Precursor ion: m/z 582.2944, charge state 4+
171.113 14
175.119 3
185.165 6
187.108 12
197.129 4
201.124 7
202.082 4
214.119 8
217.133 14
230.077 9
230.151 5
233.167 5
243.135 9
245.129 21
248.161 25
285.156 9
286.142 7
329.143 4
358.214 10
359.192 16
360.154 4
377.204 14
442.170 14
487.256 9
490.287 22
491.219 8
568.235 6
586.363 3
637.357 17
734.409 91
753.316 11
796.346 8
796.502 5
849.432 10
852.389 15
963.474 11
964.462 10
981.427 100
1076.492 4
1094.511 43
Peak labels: 248.16 = y2+ +TK | 377.20 = y3+ +E | 490.29 = y4+ +I | 637.36 = y5+ +F | 734.41 = y6+ +P | 849.43 = y7+ +D | 963.47 = y8+ +N | 285.16 = b3+ +NAV | 753.32 = b7+ | 852.39 = b8+ +V | 981.43 = b9+ +E | 491.22 = b9++ | 1094.51 = b10+ +I | 230.15 = y2-H2O+ | 359.19 = y3-H2O+ | 171.11 = internal AV | 202.08 = internal ND-CO | 214.12 = internal VN | 217.13 = internal PF-CO | 230.08 = internal ND | 243.14 = internal EI | 245.13 = internal PF | 329.14 = internal VND | 358.21 = internal PFI | 360.15 = internal DPF | 487.26 = internal PFIE
Best match: NAVEHSDVEIVAVNDPFIETK, probability 0.99
Mass error: -0.2 ppm
Cleavages seen: 12 of 20
Source protein: Glyceraldehyde-3-phosphate dehydrogenase (BJF96_g223, A0A2J8EG89)
Taxon: Verticillium dahliae
Order not fixed by the main ion series: N1-V3, E4-D7, V11-V13, T20-K21

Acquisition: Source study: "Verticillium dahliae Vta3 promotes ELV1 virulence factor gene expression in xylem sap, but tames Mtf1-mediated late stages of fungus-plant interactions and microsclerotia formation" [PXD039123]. Sample species: Verticillium dahliae JR2. Mycelium grown 5 days in potato dextrose medium; protein extraction, GFP-Trap agarose pull-down, chloroform-methanol extraction, trypsin digest with RapiGest, StageTip cleanup; nanoLC-MS/MS on Q Exactive HF (HCD), MaxQuant/Perseus label-free analysis. For digestion, trypsin was used. MS/MS acquired on Q Exactive HF. Charge deconvolution was applied to those fragments whose charge was readable.